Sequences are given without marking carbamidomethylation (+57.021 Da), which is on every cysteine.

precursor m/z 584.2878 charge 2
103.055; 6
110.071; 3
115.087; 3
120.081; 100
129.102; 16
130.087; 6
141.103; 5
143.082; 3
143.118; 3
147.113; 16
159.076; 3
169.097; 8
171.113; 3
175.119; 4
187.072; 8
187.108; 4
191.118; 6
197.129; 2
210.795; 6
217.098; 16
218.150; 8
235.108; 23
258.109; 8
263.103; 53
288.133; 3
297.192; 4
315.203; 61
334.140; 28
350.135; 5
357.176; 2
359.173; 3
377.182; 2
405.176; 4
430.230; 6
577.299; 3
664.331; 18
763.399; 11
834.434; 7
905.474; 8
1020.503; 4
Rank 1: FDAAVSFDPAK, probability 99%
Modifications: none; Elemental formula: C54H78N12O17; Calculated monoisotopic mass: 1166.5608 Da; Precursor mass error: +0.2 ppm; Share of listed intensity explained: 90%; Backbone bonds with an ion: 10 of 10; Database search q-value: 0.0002; Organism: Cupriavidus necator; Observed mass: 1166.561 Da; Stretches of unproven order: none
Assigned peaks:
115.087 → AA-CO internal
120.081 → imm F
129.102 → y1-H2O
130.087 → y1-NH3
141.103 → PA-CO internal
143.082 → AA internal
143.118 → AV-CO internal
147.113 → y1
159.076 → DA-CO internal
169.097 → PA internal
171.113 → AV internal
187.072 → DA internal
187.108 → VS internal
218.150 → y2
235.108 → a2
258.109 → DAA internal
263.103 → b2
297.192 → y3-H2O
315.203 → y3
334.140 → b3
350.135 → SFD internal
357.176 → DAAV internal
377.182 → a4
405.176 → b4
430.230 → y4
577.299 → y5
664.331 → y6
763.399 → y7
834.434 → y8
905.474 → y9
1020.503 → y10

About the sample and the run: Organism of origin: Cupriavidus necator H16. Promoter pull-down assays with crude protein extracts of a Ralstonia eutropha (Cupriavidus necator) H16-derived PHA copolymer-producing strain were used to find putative transcriptional regulators of the phasin gene phaP1 and the depolymerase genes phaZ3 and phaZ5. Extracts came from the growth phase (24 h, basal PHA) and the PHA-accumulation phase (72 h) on canola oil. The sample: strain: Re2058/pCB113 (derived from H16); material: promoter pull-down eluate from crude protein extract; medium: mineral salts medium with canola oil and urea; treatment: promoter DNA pull-down. Protease: trypsin. Run on Q Exactive HF. Fragment peaks have been charge-reduced to 1+ wherever their charge could be determined.